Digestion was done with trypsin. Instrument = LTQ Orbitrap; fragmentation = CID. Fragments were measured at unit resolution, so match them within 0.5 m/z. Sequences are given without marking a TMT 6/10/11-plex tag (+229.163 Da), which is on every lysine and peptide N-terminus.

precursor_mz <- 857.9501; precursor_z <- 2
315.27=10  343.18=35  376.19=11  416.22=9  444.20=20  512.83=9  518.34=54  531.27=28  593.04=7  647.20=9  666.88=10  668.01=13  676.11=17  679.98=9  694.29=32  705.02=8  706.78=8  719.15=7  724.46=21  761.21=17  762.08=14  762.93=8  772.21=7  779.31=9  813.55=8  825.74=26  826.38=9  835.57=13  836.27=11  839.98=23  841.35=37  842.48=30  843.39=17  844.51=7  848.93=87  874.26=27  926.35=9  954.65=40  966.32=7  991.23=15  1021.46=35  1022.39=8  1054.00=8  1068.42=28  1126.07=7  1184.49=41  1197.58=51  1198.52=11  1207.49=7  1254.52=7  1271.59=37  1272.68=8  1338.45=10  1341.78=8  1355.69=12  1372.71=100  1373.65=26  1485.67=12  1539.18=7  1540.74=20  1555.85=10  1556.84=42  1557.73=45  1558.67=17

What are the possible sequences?
ITSYFLNEGSQAR
P(correct): 99%

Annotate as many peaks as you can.
y12+ = 1372.71, prec-H2O++ = 848.93, y5+ = 518.34, b8+ = 1197.58, y10+ = 1184.49, b6+ = 954.65, y11+ = 1271.59, b5+ = 841.35, b1+ = 343.18, y9+ = 1021.46, b4+ = 694.29, b3+ = 531.27, b7+ = 1068.42, y8+ = 874.26, y12+ isotope = 1373.65, b2+ = 444.20, b12+ = 1540.74, y7+ = 761.21, b8+ isotope = 1198.52, a1+ or y6-H2O++ = 315.27, y6+ = 647.20, a2+ = 416.22, b10+ = 1341.78, y11+ isotope = 1272.68, y9+ isotope = 1022.39, a5+ = 813.55, y10++ = 593.04

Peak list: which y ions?
y5, y6, y7, y8, y9, y10, y11 and y12.